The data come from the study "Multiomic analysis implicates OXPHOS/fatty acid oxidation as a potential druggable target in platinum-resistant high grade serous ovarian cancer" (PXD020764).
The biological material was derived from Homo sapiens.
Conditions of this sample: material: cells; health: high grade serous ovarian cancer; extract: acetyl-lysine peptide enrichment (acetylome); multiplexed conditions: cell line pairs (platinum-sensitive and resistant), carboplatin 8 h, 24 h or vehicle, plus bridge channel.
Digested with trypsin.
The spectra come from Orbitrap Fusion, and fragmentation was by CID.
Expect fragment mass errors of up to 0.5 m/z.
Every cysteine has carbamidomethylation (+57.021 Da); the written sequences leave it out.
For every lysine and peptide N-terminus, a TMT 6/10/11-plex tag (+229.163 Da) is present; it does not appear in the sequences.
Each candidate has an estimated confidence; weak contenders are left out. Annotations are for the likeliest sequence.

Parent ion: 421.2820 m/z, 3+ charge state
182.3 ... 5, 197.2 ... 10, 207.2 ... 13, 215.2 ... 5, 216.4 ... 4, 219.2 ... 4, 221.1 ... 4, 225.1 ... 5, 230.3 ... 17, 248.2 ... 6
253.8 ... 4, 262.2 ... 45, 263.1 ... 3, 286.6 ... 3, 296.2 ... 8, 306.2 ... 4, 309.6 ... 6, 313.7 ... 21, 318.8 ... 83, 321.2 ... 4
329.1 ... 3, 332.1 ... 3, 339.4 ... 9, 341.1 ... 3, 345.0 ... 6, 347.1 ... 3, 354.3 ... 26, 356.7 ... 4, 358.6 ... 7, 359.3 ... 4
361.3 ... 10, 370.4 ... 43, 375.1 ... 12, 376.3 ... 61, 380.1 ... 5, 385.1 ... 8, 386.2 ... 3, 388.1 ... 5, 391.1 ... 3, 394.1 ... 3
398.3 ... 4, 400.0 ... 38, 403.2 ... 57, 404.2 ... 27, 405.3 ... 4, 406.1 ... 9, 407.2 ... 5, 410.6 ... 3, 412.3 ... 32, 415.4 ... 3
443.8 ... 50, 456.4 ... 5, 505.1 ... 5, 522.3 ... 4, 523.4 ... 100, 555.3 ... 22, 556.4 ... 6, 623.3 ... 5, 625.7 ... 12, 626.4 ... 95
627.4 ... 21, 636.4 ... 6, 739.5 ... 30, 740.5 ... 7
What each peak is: y2++ (262.2), b4++ (313.7), y3++ (318.8), y4++ (354.3), b5-H2O++ (361.3), b5++ (370.4), y1 (376.3), b6++ (443.8), b2 (456.4), y2 (523.4), b3 (555.3), b3 13C (556.4), b4 (626.4), b4 13C (627.4), y3 (636.4), b5 (739.5), b5 13C (740.5)
Best hit: LIVALM(ox)K
Confidence: 98%
Modifications: oxidation on M6 | Mass error: -0.3 ppm | Precursor neutral mass: 1260.824 Da | Order not fixed by the main ion series: L1-I2